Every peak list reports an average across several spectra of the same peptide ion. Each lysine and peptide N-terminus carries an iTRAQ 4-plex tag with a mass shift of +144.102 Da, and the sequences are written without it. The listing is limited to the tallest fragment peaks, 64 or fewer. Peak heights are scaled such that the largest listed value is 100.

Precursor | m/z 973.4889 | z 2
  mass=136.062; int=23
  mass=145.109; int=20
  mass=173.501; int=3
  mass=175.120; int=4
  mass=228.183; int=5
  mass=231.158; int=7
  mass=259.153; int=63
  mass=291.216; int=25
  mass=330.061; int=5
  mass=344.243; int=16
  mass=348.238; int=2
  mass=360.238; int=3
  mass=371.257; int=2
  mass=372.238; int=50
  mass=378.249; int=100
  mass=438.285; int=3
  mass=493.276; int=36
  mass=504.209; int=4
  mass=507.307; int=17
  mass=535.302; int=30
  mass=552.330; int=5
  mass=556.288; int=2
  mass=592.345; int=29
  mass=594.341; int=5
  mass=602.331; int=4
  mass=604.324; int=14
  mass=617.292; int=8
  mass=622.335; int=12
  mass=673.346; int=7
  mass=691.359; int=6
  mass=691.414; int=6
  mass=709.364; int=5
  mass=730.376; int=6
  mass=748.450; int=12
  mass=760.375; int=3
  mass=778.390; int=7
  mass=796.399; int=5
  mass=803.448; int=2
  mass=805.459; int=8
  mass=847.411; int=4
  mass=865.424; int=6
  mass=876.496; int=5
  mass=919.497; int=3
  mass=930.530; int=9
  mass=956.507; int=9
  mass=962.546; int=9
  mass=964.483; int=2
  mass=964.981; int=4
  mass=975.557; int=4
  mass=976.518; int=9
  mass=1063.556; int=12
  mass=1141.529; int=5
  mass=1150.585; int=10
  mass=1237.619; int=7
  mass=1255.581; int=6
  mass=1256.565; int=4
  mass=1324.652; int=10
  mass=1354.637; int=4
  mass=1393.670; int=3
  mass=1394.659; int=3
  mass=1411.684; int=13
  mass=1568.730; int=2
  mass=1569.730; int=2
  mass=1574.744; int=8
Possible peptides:
- NIYSSSSSGNNVVDSK	secure, 99%
Mods: only the fixed ones
Elemental formula: C75[13C]6H132N22[15N]2O31
Calculated mass: 1944.9632 Da
Share of listed intensity explained: 81%
Order not shown by the fragments: none
Peaks accounted for:
145.109	cleaved tag
231.158	a1+
259.153	b1+
291.216	y1+
344.243	a2+
360.238	y2-H2O+
372.238	b2+
378.249	y2+
493.276	y3+
507.307	a3+
535.302	b3+
592.345	y4+
594.341	a4+
604.324	b4-H2O+
622.335	b4+
691.359	b5-H2O+
691.414	y5+
709.364	b5+
778.390	b6-H2O+
796.399	b6+
805.459	y6+
865.424	b7-H2O+
919.497	y7+
964.483	parent-H2O++
964.981	parent-NH3++
976.518	y8+
1063.556	y9+
1141.529	b10+
1150.585	y10+
1237.619	y11+
1255.581	b11+
1256.565	b11+ isotope
1324.652	y12+
1354.637	b12+
1393.670	y13-H2O+
1394.659	y13-NH3+
1411.684	y13+
1568.730	b14+
1569.730	b14+ isotope
1574.744	y14+

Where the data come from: The biological source of the sample is Plasmodium falciparum. Fragmented using HCD.